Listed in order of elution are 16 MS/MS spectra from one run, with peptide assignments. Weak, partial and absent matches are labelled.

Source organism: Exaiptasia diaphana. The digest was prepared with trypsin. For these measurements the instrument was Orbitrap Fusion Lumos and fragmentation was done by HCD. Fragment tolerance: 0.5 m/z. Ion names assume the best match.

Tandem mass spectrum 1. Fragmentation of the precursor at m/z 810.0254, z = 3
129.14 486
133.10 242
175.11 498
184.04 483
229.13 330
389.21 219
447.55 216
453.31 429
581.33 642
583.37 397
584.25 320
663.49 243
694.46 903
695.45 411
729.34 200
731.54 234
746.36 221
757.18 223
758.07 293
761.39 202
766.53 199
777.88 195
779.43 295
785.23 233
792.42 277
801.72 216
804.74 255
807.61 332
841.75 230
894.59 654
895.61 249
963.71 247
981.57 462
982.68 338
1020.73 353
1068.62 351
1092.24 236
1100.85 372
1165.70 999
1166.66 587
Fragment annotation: {"y(10)": 1165.70, "y(5)": 694.46, "y(7)": 894.59, "y(4)": 581.33, "y(10) iso1": 1166.66, "y(1)": 175.11, "y(8)": 981.57, "y(3)": 453.31, "y(5) iso1": 695.45, "y(10)²⁺": 583.37, "y(18)²⁺": 1100.85, "y(17)²⁺": 1020.73, "y(9)": 1068.62, "y(8) iso1": 982.68, "y(6)": 807.61, "b(2)": 229.13, "y(7) iso1": 895.61, "y(16)²⁺": 963.71, "y(11)²⁺": 663.49, "y(13)²⁺": 785.23, "y(14)²⁺": 841.75, "b(6)": 746.36, "b(3)": 389.21, "b(6)-NH3": 729.34}
First choice: (+57.02)-GNC(+57.02)NENNKDC(+57.02)PSSSIIKYDR - 65%

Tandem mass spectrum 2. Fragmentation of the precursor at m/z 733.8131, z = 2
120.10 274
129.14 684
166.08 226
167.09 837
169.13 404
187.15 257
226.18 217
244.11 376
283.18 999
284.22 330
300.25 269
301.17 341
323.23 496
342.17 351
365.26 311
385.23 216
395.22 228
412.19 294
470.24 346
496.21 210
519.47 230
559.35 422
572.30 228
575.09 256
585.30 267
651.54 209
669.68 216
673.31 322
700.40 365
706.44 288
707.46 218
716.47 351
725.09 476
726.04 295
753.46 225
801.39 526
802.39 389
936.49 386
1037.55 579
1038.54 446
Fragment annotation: {"b(3)-H2O": 283.18, "y(8)": 1037.55, "p-H2O²⁺": 725.09, "y(8) iso1": 1038.54, "y(4)": 559.35, "b(2)-H2O": 169.13, "y(7)": 936.49, "b(3)": 301.17, "y(3)": 365.26, "b(4)-H2O": 412.19, "y(5)": 706.44, "immonium F": 120.10, "b(2)": 187.15, "y(8)²⁺": 519.47, "y(1)": 166.08, "y(11)²⁺": 669.68, "b(11)²⁺": 651.54}
First choice: EGNETDDFH(+57.02)KAF - 75%

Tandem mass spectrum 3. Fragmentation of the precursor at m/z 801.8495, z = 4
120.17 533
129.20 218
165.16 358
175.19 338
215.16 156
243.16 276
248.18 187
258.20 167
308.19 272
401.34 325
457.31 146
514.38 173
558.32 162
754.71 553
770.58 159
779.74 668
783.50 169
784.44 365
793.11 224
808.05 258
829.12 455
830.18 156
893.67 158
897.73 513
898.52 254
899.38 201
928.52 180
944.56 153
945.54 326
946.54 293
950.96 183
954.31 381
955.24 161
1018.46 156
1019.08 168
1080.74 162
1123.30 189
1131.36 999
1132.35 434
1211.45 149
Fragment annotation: {"y(19)²⁺": 1131.36, "y(13)²⁺": 779.74, "y(19)³⁺": 754.71, "immonium F": 120.17, "y(15)²⁺": 897.73, "y(14)²⁺": 829.12, "y(16)²⁺": 954.31, "y(1)": 175.19, "b(2)": 308.19, "y(20)³⁺": 808.05, "y(23)³⁺": 928.52, "b(6)": 783.50, "y(9)²⁺": 558.32, "y(13)-H2O²⁺": 770.58, "y(17)²⁺": 1018.46, "y(20)²⁺ or y(10)-H2O": 1211.45}
First choice: FC(+57.02)NSC(+57.02)NC(+57.02)PQELHVSQLNNENNRPTDR via the M+1 peak - 75%; else FC(+57.02)NSC(+57.02)NC(+57.02)PQELHVSQLN(+0.98)NENNRPTDR - 10%
A deamidated peptide is hard to tell from a heavier isotope of the unmodified one.

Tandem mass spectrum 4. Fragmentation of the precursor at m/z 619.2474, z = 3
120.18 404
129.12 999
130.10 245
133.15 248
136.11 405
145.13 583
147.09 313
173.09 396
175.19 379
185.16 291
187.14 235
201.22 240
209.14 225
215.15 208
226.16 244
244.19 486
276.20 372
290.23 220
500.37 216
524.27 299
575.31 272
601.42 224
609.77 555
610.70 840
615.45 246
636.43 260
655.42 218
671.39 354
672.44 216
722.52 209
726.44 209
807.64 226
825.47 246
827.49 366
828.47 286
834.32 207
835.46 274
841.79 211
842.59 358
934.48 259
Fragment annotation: {"y(1)-H2O": 129.12, "a(2)": 145.13, "immonium Y": 136.11, "immonium F": 120.18, "b(2)": 173.09, "y(5)": 671.39, "y(1)": 147.09, "y(4)": 524.27, "y(2)-NH3": 290.23, "y(13)²⁺": 841.79, "y(6)": 834.32}
First choice: TAC(+57.02)DKLGC(+57.02)DYFGC(+57.02)C(+57.02)K via the M+1 peak - 90%
Cleavages seen: 5 of 14
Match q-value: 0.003

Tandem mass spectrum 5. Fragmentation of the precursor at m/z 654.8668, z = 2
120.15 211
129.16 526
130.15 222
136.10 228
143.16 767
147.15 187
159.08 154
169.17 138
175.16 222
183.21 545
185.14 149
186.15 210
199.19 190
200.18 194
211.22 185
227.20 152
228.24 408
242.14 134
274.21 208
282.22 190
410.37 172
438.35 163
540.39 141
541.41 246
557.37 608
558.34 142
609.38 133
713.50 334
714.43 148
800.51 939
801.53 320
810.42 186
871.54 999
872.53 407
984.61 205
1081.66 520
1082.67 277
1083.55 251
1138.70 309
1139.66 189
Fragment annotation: {"y(9)": 871.54, "y(8)": 800.51, "a(1)": 143.16, "y(5)": 557.37, "y(11)": 1081.66, "b(2)": 228.24, "y(9) iso1": 872.53, "y(7)": 713.50, "y(8) iso1": 801.53, "y(12)": 1138.70, "y(11) iso1": 1082.67, "y(11)²⁺": 541.41, "y(1)": 175.16, "y(2)": 274.21, "y(10)": 984.61, "a(2)": 200.18, "y(12) iso1": 1139.66, "a(4)": 410.37, "b(4)": 438.35, "y(7) iso1": 714.43, "y(5) iso1": 558.34, "y(5)-NH3": 540.39}
First choice: (+57.02)-LGPIASGVPGEVR - 85%
Precursor mass error: -0.5 ppm
Cleavages seen: 9 of 12
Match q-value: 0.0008

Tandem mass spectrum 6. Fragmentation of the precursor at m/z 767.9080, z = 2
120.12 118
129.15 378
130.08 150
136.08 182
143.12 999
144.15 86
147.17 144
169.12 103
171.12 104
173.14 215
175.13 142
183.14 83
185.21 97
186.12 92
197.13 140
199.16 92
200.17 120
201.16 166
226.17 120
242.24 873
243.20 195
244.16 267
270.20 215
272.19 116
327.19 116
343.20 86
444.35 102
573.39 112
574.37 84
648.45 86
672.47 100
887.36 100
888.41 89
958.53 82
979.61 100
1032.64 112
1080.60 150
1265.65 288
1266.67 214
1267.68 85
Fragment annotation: {"a(1)": 143.12, "a(2)": 242.24, "y(1)-H2O": 129.15, "y(12)": 1265.65, "y(2)": 244.16, "b(2)": 270.20, "y(12) iso1": 1266.67, "immonium Y": 136.08, "y(10)": 1080.60, "y(1)": 147.17, "y(2)-H2O": 226.17, "b(3)": 327.19, "y(5)": 573.39, "b(1)": 171.12, "y(4)": 444.35, "y(9)": 979.61, "y(6)": 672.47}
First choice: (+57.02)-LVGQTSGYVESLPK - 85%
Precursor mass error: -1.6 ppm
Cleavages seen: 10 of 13
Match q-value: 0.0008

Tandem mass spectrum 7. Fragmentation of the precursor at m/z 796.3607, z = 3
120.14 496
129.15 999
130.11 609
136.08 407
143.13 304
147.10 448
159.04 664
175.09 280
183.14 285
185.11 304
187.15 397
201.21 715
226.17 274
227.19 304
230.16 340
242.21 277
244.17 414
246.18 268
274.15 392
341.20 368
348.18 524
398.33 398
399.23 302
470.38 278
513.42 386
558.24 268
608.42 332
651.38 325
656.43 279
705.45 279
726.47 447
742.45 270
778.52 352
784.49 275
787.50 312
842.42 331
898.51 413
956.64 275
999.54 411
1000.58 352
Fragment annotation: {"y(1)-H2O": 129.15, "b(2)": 201.21, "b(3)": 348.18, "immonium F": 120.14, "y(1)": 147.10, "y(2)": 244.17, "y(4)": 398.33, "y(5)": 513.42, "y(3)": 341.20, "y(8)": 842.42, "b(12)²⁺": 651.38, "b(2)-H2O": 183.14, "y(2)-H2O": 226.17, "b(5)": 558.24}
First choice: AEFIPEDQADNADQTEVDGPPK via the M+1 peak - 90%
Cleavages seen: 10 of 21
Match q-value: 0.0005

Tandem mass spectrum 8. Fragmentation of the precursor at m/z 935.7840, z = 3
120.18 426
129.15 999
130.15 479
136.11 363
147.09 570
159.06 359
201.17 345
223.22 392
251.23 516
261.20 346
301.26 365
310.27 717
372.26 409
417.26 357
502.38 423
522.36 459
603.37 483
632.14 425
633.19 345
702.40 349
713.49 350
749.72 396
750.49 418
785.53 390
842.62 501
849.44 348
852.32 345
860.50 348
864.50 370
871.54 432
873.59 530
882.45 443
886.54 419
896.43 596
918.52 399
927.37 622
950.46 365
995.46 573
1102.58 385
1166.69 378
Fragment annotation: {"y(1)-H2O": 129.15, "b(6)²⁺": 310.27, "b(8)": 896.43, "b(9)": 995.46, "y(1)": 147.09, "b(2)": 251.23, "y(6)": 603.37, "b(5)": 522.36, "y(5)": 502.38, "a(2)": 223.22, "y(11)": 1166.69, "y(9)": 950.46, "immonium Y": 136.11, "y(7)": 702.40, "y(8)": 849.44}
First choice: HIPSSPYNVQSVDDVSETM(+15.99)VTGQGLK via the M+1 peak - 99%
Cleavages seen: 12 of 25
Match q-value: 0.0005

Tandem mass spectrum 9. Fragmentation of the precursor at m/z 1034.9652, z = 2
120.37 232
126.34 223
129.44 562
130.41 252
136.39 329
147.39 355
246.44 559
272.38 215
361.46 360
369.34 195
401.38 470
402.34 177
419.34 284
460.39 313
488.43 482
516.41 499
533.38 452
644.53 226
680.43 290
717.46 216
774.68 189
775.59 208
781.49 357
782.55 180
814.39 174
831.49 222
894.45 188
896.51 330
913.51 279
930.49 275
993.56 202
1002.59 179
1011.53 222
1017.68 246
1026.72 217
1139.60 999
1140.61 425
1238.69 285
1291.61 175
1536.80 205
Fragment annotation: {"y(11)": 1139.60, "y(2)": 246.44, "b(3)-H2O": 401.38, "b(4)": 533.38, "y(11) iso1": 1140.61, "y(3)": 361.46, "y(7)": 781.49, "y(1)": 147.39, "y(8)": 896.51, "y(4)": 460.39, "y(6)": 680.43, "y(12)": 1238.69, "b(3)": 419.34, "b(8)-NH3": 913.51, "b(8)": 930.49, "immonium F": 120.37, "b(7)": 831.49, "y(9)": 1011.53, "b(6)": 717.46, "b(2)": 272.38, "y(15)": 1536.80, "y(9)-H2O": 993.56, "y(7) iso1": 782.55, "b(7)-NH3": 814.39}
First choice: C(+39.99)KFNPSNVGADDTGYVDVK - 75%

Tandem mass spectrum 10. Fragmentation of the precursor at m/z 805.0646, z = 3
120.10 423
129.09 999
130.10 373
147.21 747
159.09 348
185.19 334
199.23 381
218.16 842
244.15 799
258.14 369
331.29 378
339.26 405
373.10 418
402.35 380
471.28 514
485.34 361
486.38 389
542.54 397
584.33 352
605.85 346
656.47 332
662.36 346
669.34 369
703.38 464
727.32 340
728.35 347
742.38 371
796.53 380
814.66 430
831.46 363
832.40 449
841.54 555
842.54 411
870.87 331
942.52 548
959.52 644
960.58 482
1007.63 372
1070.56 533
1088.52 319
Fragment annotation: {"y(1)-H2O": 129.09, "y(2)": 218.16, "b(2)": 244.15, "y(1)": 147.21, "y(8)": 959.52, "b(7)": 841.54, "b(4)": 471.28, "y(8) iso1": 960.58, "y(6)": 703.38, "y(4)": 402.35, "y(3)": 331.29, "y(7)": 831.46, "b(6)": 728.35}
First choice: DKNIEQLNEELQQQDE(+57.02)AIAK - 40%; else DKNIEQLNEELQQQD(+57.02)EAIAK - 30%
Positional isomers that this scan does not fully resolve.

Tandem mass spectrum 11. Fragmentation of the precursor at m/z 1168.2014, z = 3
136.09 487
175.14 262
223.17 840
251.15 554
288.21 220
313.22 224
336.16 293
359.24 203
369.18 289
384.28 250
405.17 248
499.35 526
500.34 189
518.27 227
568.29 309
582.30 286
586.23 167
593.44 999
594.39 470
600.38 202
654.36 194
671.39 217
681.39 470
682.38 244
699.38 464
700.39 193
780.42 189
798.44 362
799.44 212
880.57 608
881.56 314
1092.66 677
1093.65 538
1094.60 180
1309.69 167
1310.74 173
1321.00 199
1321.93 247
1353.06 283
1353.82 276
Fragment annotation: {"y(5)": 593.44, "a(2)": 223.17, "y(10)": 1092.66, "y(8)": 880.57, "b(2)": 251.15, "y(10) iso1": 1093.65, "immonium Y": 136.09, "y(5) iso1": 594.39, "b(6)-H2O": 681.39, "b(6)": 699.38, "b(7)": 798.44, "y(8) iso1": 881.56, "a(3)": 336.16, "y(25)²⁺": 1353.06, "y(1)": 175.14, "b(6)-H2O iso1": 682.38, "b(5)-H2O": 518.27, "y(2)": 288.21, "a(6)": 671.39, "b(7) iso1": 799.44, "y(3)": 359.24, "b(6) iso1": 700.39, "b(7)-H2O": 780.42, "y(12)": 1309.69}
First choice: SYIDGYVPSQADTVVFESM(+15.99)SGC(+57.02)PDSSLPHALR via the M+1 peak - 90%
Cleavages seen: 10 of 31
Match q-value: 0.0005

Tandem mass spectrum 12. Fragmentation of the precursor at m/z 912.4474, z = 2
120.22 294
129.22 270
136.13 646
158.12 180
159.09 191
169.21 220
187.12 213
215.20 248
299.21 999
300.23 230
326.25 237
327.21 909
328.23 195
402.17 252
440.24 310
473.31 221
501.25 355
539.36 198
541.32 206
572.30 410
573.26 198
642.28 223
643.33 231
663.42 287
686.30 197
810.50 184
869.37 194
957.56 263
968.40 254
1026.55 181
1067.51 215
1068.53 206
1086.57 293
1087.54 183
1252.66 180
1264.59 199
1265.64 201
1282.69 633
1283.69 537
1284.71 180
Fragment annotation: {"a(2)": 299.21, "b(2)": 327.21, "y(12)": 1282.69, "y(12) iso1": 1283.69, "b(3)": 440.24, "immonium F": 120.22, "y(10)": 1086.57, "y(7)": 663.42, "y(1)-H2O": 129.22, "y(9)": 957.56, "y(2)-NH3": 187.12, "b(4)": 541.32, "y(12)-NH3": 1265.64, "y(12)-H2O": 1264.59, "y(8)": 810.50, "y(10) iso1": 1087.54}
First choice: YYITPVEFFSGSEVGK via the M+1 peak - 90%
Cleavages seen: 7 of 15
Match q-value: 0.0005

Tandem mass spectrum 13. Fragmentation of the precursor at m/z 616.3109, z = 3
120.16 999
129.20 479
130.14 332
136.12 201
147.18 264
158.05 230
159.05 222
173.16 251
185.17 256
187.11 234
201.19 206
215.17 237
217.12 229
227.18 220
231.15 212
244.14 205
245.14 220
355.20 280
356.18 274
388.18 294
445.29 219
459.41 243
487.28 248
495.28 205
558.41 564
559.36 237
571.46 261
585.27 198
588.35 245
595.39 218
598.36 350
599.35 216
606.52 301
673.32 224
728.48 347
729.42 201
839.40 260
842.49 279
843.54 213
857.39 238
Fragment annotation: {"immonium F": 120.16, "y(5)": 558.41, "y(1)-H2O": 129.20, "y(7)": 728.48, "y(8)": 842.49, "y(1)": 147.18, "b(9)-H2O": 839.40, "b(12)²⁺": 588.35, "b(9)": 857.39, "y(5) iso1": 559.36, "b(7)": 673.32, "y(4)": 445.29, "y(9)²⁺": 495.28, "y(7) iso1": 729.42}
First choice: GGGDC(+57.02)PELAFNGIINAIK via the M+1 peak - 90%
Cleavages seen: 8 of 17
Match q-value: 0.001

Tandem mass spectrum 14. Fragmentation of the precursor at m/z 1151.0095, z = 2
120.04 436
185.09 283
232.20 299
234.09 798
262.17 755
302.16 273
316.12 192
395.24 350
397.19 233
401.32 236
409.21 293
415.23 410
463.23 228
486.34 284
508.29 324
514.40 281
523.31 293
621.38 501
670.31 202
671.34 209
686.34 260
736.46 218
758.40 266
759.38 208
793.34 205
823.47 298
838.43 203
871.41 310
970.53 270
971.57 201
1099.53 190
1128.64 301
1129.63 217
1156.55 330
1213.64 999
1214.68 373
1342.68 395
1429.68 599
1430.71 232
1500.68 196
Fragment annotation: {"y(11)": 1213.64, "a(2)": 234.09, "b(2)": 262.17, "y(13)": 1429.68, "y(5)": 621.38, "immonium F": 120.04, "y(12)": 1342.68, "y(11) iso1": 1214.68, "y(3)": 395.24, "y(10)": 1156.55, "y(4)": 508.29, "y(2)": 232.20, "y(7)": 823.47, "b(3)": 409.21, "b(4)": 523.31, "y(8)": 970.53, "b(5)": 686.34, "y(13) iso1": 1430.71, "y(6)": 736.46, "y(8) iso1": 971.57, "y(14)": 1500.68, "y(9)": 1099.53}
First choice: (+57.02)-GFFNYDASEGGEFSDILYGR - 70%

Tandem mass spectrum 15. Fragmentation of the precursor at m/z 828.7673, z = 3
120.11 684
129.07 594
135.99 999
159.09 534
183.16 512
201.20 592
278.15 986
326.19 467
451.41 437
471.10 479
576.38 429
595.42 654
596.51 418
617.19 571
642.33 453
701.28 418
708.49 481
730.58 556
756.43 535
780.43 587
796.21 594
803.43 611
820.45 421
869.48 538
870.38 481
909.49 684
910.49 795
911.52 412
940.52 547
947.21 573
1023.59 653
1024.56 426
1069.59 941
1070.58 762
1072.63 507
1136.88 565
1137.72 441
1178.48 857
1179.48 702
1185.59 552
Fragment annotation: {"b(11)": 1069.59, "b(11) iso1": 1070.58, "y(7)": 803.43, "b(10)": 940.52, "b(9)": 869.48, "b(8)": 756.43, "y(10)": 1072.63, "y(13)²⁺": 708.49, "b(13)²⁺": 642.33, "y(5)": 576.38}
First choice: PALSGDQSLAEITEGLVNLKESNV - 90%
Precursor mass error: +1.8 ppm
Cleavages seen: 8 of 23

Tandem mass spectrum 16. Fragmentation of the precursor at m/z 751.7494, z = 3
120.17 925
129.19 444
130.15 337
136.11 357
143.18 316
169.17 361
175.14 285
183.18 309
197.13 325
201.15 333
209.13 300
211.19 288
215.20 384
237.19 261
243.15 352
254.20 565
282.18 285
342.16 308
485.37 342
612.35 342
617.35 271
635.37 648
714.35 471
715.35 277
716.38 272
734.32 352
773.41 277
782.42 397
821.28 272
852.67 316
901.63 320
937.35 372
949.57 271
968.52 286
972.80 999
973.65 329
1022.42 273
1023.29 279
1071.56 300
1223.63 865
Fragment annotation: {"y(19)²⁺": 972.80, "y(21)³⁺": 714.35, "y(1)-H2O": 129.19, "y(18)²⁺": 937.35, "y(17)²⁺": 901.63, "a(2)": 183.18, "b(2)": 211.19, "a(3)": 282.18, "y(20)²⁺": 1022.42, "y(8)": 821.28, "y(9)": 949.57}
First choice: IPVAAVEVLEAVIKN(+0.98)TGGTNEK - 40%; else IPVAAVEVLEAVIKNTGGTN(+0.98)EK - 35%
Positional isomers that this scan does not fully resolve.